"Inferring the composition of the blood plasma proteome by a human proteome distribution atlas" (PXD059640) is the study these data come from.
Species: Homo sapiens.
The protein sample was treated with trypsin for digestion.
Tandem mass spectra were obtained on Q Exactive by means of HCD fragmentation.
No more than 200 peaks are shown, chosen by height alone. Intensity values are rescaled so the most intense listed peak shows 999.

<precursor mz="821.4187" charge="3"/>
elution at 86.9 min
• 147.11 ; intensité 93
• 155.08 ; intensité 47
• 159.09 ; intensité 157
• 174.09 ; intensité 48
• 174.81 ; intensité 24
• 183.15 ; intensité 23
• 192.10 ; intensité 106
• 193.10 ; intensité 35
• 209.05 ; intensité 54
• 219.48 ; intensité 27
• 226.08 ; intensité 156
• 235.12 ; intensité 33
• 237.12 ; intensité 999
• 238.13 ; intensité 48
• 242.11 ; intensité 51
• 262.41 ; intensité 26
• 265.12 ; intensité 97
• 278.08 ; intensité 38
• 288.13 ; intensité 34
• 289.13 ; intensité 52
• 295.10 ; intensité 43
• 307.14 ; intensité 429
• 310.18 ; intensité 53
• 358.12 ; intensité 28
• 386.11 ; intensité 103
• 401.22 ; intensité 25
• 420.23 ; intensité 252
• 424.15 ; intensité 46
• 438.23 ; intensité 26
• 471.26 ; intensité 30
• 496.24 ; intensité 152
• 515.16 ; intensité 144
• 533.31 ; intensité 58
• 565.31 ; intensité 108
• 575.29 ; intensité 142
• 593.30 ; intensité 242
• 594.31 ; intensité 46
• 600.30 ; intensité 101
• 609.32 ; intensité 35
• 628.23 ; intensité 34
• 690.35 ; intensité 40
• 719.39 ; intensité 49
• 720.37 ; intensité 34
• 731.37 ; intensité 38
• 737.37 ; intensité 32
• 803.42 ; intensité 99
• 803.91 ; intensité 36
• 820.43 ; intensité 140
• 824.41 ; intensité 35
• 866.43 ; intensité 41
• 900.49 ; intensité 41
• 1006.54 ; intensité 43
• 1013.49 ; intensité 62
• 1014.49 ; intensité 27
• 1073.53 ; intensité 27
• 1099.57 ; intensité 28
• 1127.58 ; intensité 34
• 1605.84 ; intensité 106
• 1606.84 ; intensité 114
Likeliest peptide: TYPGSLTHPPLYESVTWIIC[Carbamidomethyl]K
Est. probability: 90%
Modifications: carbamidomethylation on C20; Monoisotopic mass: 2461.2352 Da; Mass error: -0.4 ppm; Matched intensity: 62%; Backbone bonds with an ion: 8 of 20; From protein: Carbonic anhydrase 1 (CA1, P00915); Position in protein: 194-214; Protein's organism: Homo sapiens; Termini: one end was not made by the enzyme
Labelled peaks: 147.11 (y1), 155.08 (internal PG), 159.09 (imm(W)), 235.12 (internal HP), 237.12 (a2), 238.13 (a2 M+1), 242.11 (internal PGS), 265.12 (b2), 288.13 (internal TW), 289.13 (y2-H2O), 307.14 (y2), 401.22 (internal TWI), 420.23 (y3), 471.26 (internal PPLY), 533.31 (y4), 593.30 (internal PGSLTH), 594.31 (internal PGSLTH M+1), 600.30 (internal PPLYE), 719.39 (y5), 803.42 (y13 2+), 803.91 (y13 2+ M+1), 1006.54 (y8), 1099.57 (y19 2+), 1605.84 (y13), 1606.84 (y13 M+1)